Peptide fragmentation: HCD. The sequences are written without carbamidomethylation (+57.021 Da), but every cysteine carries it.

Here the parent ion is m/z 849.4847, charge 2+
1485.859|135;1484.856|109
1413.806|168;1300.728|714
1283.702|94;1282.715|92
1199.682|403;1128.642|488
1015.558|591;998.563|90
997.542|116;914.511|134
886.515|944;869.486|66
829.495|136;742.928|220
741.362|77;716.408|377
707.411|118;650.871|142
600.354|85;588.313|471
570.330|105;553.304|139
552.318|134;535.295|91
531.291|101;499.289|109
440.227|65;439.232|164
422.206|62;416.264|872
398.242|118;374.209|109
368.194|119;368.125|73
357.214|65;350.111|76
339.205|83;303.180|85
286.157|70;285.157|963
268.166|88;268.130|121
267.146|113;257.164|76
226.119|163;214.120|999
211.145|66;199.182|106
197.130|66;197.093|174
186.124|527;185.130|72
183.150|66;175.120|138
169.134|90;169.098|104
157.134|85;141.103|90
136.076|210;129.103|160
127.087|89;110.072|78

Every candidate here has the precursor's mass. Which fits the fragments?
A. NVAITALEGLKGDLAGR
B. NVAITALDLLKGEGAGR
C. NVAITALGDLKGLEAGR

Answer: A

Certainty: firm
Peaks accounted for: 157.134: int(AI-CO), 175.120: y1, 185.130: int(AI), 186.124: a2, 197.093: b2-NH3, 214.120: b2, 257.164: a3, 267.146: b3-H2O, 268.130: b3-NH3, 285.157: b3, 303.180: y3, 357.214: int(AITA), 398.242: b4, 416.264: y4, 499.289: b5, 531.291: y5, 552.318: b6-H2O, 553.304: b6-NH3, 570.330: b6, 588.313: y6, 650.871: y13²⁺, 707.411: y14²⁺, 716.408: y7, 742.928: y15²⁺, 829.495: y8, 869.486: b9, 886.515: y9, 997.542: y10-H2O, 1015.558: y10, 1128.642: y11, 1199.682: y12, 1282.715: b13, 1283.702: y13-NH3, 1300.728: y13, 1413.806: y14, 1484.856: y15, 1485.859: y15+i